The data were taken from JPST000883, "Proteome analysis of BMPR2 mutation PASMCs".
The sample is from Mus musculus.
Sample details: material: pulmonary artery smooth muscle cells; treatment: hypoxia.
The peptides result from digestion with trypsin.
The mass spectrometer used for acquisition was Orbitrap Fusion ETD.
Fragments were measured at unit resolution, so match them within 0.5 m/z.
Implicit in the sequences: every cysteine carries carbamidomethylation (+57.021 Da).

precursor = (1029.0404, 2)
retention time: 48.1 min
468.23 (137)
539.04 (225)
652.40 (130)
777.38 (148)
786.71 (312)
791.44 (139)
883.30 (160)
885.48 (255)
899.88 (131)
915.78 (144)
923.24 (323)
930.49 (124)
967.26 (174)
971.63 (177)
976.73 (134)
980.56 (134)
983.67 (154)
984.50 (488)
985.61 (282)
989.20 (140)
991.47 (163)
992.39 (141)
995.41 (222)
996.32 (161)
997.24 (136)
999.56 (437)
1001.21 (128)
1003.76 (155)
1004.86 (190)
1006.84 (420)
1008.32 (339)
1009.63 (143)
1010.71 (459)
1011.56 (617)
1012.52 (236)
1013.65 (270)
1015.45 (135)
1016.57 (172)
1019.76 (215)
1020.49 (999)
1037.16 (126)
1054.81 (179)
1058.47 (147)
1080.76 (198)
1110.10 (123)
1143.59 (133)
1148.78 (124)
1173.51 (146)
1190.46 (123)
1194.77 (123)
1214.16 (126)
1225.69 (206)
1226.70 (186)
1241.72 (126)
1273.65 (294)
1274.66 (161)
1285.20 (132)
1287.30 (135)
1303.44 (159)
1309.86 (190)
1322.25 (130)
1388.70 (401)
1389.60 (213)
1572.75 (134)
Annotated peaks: 885.48 y8; 1013.65 y9; 1273.65 y11; 1388.70 y12; 1572.75 y14; 786.71 y14^2+; 468.23 b4-17; 652.40 b6-17; 1225.69 b11-18; 1020.49 precursor-18^2+; 1226.70 b11-18 isotope; 1274.66 y11 isotope; 1389.60 y12 isotope
Ranking:
1) QIQDAIDMEKAQQALVQK [probable]
Mods: none
Matched intensity: 27%
Bond coverage: 5 of 17
Protein: ATP synthase peripheral stalk subunit b, mitochondrial (Atp5pb, Q9CQQ7)
Organism: Mus musculus